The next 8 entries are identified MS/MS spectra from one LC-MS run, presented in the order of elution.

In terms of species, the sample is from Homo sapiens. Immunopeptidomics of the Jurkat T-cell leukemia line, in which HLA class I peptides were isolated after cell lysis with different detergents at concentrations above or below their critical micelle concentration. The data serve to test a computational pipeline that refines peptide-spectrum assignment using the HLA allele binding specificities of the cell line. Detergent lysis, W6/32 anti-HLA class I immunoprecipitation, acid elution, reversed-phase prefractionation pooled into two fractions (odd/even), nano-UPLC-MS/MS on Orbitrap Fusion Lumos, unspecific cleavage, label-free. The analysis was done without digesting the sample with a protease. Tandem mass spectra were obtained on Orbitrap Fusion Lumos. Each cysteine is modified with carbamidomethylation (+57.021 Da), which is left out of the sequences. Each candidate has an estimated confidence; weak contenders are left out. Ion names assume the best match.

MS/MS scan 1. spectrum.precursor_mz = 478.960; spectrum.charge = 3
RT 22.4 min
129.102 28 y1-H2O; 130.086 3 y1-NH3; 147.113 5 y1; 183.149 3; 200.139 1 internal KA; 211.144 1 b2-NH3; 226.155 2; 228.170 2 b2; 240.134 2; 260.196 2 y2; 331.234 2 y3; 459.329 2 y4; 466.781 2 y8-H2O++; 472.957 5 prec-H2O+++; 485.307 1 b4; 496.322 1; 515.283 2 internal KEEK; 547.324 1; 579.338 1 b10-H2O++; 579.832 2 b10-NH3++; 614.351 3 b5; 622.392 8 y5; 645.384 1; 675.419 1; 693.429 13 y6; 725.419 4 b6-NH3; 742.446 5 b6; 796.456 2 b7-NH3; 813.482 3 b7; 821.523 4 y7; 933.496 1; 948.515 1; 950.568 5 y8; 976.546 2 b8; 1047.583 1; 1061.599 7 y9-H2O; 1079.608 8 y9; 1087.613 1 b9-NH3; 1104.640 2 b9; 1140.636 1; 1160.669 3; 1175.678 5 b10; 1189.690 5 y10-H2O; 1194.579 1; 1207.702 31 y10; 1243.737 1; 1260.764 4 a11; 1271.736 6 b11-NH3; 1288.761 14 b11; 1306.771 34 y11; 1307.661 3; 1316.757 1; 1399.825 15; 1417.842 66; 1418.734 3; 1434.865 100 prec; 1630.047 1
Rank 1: KVKEEKAYKALK [confident, 99%]
Chemical formula: C66H115N17O18
Calculated mass: 1433.8606 Da
Bonds covered: 11 of 11
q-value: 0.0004

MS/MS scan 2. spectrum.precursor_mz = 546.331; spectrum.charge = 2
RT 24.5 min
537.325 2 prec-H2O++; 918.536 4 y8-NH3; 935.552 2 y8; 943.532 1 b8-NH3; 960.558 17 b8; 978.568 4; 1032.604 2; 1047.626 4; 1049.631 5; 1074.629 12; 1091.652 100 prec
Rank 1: RPHGRTVRL [probable, 90%]
Chemical formula: C46H82N20O11
Calculated mass: 1090.6472 Da
Bonds covered: 2 of 8
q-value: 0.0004

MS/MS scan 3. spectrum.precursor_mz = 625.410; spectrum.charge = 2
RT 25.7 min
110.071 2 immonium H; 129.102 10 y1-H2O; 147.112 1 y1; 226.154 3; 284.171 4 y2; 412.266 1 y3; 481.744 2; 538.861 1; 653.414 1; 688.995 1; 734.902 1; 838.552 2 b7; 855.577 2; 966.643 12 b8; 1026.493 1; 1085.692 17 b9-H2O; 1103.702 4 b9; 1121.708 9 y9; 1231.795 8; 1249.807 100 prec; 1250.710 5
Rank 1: KVLRELVKHK [probable, 90%]
Chemical formula: C57H104N18O13
Calculated mass: 1248.8030 Da
Bonds covered: 4 of 9
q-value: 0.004

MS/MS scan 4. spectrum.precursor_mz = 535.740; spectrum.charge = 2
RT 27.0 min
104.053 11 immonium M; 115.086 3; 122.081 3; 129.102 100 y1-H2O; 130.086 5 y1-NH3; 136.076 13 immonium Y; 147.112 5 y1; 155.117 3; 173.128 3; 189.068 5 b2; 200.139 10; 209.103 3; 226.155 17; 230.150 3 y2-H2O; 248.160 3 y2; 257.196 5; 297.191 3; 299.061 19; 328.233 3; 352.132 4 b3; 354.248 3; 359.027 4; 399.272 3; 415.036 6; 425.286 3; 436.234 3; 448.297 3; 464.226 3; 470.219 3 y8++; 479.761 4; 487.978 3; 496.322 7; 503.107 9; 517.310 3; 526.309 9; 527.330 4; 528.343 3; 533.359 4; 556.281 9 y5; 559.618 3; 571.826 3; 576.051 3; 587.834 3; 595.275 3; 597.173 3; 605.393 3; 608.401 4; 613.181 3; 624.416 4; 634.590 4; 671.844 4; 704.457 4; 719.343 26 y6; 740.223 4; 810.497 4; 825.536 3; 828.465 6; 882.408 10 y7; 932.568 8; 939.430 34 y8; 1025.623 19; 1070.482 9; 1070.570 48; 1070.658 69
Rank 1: MGYYNGHTK [confident, 99%]
Chemical formula: C47H67N13O14S
Calculated mass: 1069.4651 Da
Bonds covered: 6 of 8
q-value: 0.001

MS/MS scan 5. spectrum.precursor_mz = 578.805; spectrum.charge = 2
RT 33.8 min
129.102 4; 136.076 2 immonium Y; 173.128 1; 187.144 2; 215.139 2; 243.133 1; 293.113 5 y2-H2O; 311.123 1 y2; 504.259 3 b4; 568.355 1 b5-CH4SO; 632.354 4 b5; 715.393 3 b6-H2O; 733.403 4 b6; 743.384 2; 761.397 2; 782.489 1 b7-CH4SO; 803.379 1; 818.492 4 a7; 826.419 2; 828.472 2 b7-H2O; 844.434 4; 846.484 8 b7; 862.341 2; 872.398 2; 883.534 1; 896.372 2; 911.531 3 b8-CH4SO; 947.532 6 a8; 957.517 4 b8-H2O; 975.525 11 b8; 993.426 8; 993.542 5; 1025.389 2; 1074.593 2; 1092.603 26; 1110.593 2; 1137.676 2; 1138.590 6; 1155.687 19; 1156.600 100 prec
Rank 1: RTM(ox)VKTLEY [confident, 99%]
Chemical formula: C50H85N13O16S
Calculated mass: 1155.5958 Da
Bonds covered: 5 of 8
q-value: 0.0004

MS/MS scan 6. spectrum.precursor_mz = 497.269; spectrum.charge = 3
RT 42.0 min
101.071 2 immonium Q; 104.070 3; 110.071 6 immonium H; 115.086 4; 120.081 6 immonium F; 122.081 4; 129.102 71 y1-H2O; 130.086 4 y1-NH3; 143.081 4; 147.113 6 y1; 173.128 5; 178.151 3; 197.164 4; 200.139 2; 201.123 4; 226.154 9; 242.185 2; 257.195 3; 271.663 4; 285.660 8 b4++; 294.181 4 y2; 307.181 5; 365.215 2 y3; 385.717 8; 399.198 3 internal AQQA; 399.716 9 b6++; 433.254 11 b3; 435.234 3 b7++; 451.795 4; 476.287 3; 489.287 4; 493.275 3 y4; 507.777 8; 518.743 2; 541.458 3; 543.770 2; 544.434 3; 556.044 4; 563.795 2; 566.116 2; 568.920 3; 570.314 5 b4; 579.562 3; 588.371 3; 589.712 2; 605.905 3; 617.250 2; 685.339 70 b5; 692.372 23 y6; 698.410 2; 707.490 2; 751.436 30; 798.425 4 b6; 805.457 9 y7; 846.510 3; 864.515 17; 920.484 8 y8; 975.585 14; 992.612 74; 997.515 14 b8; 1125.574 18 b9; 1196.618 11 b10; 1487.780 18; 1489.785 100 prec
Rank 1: RLYHDIAQQAFK [confident, 99%]
Chemical formula: C68H104N20O18
Calculated mass: 1488.7837 Da
Bonds covered: 9 of 11
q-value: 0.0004

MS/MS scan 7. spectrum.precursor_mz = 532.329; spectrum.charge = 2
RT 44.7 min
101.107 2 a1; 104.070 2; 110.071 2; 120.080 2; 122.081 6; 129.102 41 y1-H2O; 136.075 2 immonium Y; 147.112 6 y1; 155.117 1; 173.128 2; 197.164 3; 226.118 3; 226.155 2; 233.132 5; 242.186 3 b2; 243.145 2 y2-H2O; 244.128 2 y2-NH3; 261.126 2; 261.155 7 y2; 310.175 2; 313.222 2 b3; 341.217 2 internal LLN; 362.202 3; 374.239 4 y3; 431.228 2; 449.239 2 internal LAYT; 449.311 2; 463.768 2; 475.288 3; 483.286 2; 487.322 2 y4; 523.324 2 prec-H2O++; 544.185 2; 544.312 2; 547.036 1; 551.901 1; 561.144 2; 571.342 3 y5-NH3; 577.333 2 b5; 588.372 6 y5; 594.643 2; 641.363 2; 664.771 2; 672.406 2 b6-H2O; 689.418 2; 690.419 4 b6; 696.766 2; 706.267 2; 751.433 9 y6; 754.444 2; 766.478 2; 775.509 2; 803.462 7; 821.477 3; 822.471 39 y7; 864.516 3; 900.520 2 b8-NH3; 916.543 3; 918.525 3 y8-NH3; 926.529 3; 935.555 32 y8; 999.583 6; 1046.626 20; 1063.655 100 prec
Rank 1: KLAYTLLNK [confident, 99%]
Chemical formula: C50H86N12O13
Calculated mass: 1062.6437 Da
Bonds covered: 8 of 8
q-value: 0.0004

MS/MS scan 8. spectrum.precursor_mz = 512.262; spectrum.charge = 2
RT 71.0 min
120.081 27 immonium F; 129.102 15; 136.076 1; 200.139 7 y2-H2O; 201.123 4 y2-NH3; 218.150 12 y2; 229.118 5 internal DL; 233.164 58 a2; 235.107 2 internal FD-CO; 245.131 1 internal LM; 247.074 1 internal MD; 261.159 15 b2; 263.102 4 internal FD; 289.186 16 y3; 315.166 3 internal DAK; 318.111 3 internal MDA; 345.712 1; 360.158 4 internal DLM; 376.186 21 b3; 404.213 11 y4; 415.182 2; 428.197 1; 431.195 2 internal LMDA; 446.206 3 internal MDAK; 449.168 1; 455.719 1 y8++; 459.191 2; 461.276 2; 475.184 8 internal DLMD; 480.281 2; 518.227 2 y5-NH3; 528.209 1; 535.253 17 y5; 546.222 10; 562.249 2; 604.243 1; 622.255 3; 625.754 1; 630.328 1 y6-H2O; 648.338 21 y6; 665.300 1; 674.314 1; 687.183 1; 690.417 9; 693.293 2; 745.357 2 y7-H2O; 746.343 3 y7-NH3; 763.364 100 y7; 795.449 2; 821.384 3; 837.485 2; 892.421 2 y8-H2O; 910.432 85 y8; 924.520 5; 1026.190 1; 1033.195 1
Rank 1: IFDLMDAKA [confident, 99%]
Chemical formula: C46H74N10O14S
Calculated mass: 1022.5107 Da
Bonds covered: 7 of 8
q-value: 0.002